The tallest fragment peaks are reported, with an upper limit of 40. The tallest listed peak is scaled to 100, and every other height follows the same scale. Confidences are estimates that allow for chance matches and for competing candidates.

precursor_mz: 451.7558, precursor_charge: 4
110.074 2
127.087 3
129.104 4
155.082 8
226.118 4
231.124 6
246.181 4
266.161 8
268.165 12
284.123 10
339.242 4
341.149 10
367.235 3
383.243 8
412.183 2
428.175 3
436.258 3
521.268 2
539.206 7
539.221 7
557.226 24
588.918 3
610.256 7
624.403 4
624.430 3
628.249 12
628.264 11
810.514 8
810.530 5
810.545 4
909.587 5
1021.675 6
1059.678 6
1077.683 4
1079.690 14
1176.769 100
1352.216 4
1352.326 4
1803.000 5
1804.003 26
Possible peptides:
1) GPADSEAPGLVSVIKHKV	0.99
Modifications: none
Elemental formula: C80H134N22O25
Precursor error: +2.8 ppm
Explained intensity: 78%
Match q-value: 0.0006
From protein: Protein FAM234A (FAM234A, Q9H0X4)
Protein positions: 499-516
Precursor neutral mass: 1802.994 Da
Ion assignments:
y(11)	1176.769
precursor	1804.003
b(6)	557.226
y(10)	1079.690
PGL internal	268.165
b(7)	628.264
PAD internal	284.123
b(4)	341.149
y(3)	383.243
KH internal	266.161
y(7)	810.514
b(2)	155.082
b(6)-H2O	539.206
b(7)-H2O	610.256
y(8)	909.587
y(12)++	624.403
y(2)	246.181
b(3)	226.118
PGLV internal	367.235
y(5)	624.430
a(2)	127.087
b(5)	428.175
H immonium	110.074

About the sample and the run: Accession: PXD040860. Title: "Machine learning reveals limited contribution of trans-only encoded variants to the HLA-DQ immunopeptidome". The sample under study is from Homo sapiens. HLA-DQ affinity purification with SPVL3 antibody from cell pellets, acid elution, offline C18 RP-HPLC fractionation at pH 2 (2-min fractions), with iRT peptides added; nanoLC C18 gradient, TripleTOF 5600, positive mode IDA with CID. Recorded for this sample: run type: fraction series; strain: IHW09090; material: HLA-homozygous B lymphoblastoid cells; medium: RPMI with 15% fetal bovine serum and sodium pyruvate; extract: HLA-DQ-bound peptides (SPVL3 antibody affinity eluate); fraction: RP-HPLC fraction 22. The spectra come from peptides that were not subjected to protease digestion. MS/MS acquired on TripleTOF 5600.